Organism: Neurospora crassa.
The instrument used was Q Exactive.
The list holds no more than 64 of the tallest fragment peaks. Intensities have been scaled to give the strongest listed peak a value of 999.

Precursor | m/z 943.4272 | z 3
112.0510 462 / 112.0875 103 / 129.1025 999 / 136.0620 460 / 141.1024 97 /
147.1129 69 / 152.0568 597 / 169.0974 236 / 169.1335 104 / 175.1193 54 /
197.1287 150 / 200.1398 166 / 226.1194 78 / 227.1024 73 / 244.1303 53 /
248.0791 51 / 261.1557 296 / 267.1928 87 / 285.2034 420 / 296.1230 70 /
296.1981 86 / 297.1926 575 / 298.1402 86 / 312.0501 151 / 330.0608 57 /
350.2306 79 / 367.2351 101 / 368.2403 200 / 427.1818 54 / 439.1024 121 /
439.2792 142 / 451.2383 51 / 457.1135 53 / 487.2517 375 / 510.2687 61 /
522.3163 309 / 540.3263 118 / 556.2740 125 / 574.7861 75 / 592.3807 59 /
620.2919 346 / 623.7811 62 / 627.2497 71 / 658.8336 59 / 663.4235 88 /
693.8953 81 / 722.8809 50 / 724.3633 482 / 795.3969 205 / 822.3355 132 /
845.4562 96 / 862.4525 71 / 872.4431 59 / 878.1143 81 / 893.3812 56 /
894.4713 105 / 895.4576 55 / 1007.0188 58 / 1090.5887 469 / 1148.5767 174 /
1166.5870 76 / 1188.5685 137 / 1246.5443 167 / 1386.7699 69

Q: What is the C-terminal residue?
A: Lysine (K)

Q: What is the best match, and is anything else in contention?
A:
1. RKT[Phospho]AT[Phospho]PAEEAEPAKPVVAPAS[Phospho]PENK (confidence 99%)

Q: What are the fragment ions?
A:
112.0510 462 [none] / 112.0875 103 [immonium R-NH3] / 129.1025 999 [y1-H2O] / 136.0620 460 [none] / 141.1024 97 [none] /
147.1129 69 [y1] / 152.0568 597 [none] / 169.0974 236 [none] / 169.1335 104 [none] / 175.1193 54 [none] /
197.1287 150 [none] / 200.1398 166 [none] / 226.1194 78 [none] / 227.1024 73 [none] / 244.1303 53 [y4(2+)] /
248.0791 51 [none] / 261.1557 296 [y2] / 267.1928 87 [b2-H2O] / 285.2034 420 [b2] / 296.1230 70 [none] /
296.1981 86 [internal PVV] / 297.1926 575 [internal PAK] / 298.1402 86 [internal PAE] / 312.0501 151 [none] / 330.0608 57 [none] /
350.2306 79 [none] / 367.2351 101 [internal PVVA] / 368.2403 200 [b3-H3PO4] / 427.1818 54 [internal PAEE] / 439.1024 121 [none] /
439.2792 142 [b4-H3PO4] / 451.2383 51 [none] / 457.1135 53 [none] / 487.2517 375 [y4] / 510.2687 61 [none] /
522.3163 309 [none] / 540.3263 118 [none] / 556.2740 125 [y5-H3PO4] / 574.7861 75 [none] / 592.3807 59 [internal PAKPVV] /
620.2919 346 [b5-H3PO4] / 623.7811 62 [b11-H3PO4(2+)] / 627.2497 71 [none] / 658.8336 59 [y12(2+)] / 663.4235 88 [none] /
693.8953 81 [y14-H3PO4(2+)] / 722.8809 50 [none] / 724.3633 482 [y7-H3PO4] / 795.3969 205 [y8-H3PO4] / 822.3355 132 [y7] /
845.4562 96 [none] / 862.4525 71 [none] / 872.4431 59 [none] / 878.1143 81 [none] / 893.3812 56 [y8] /
894.4713 105 [y9-H3PO4] / 895.4576 55 [none] / 1007.0188 58 [y20-H3PO4(2+)] / 1090.5887 469 [y11-H3PO4] / 1148.5767 174 [none] /
1166.5870 76 [none] / 1188.5685 137 [y11] / 1246.5443 167 [b11-H3PO4] / 1386.7699 69 [y14-H3PO4]

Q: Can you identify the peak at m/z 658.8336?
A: The ion at m/z 658.8336 is y12(2+), corresponding to the last 12 residues (KPVVAPASPENK), charge 2+.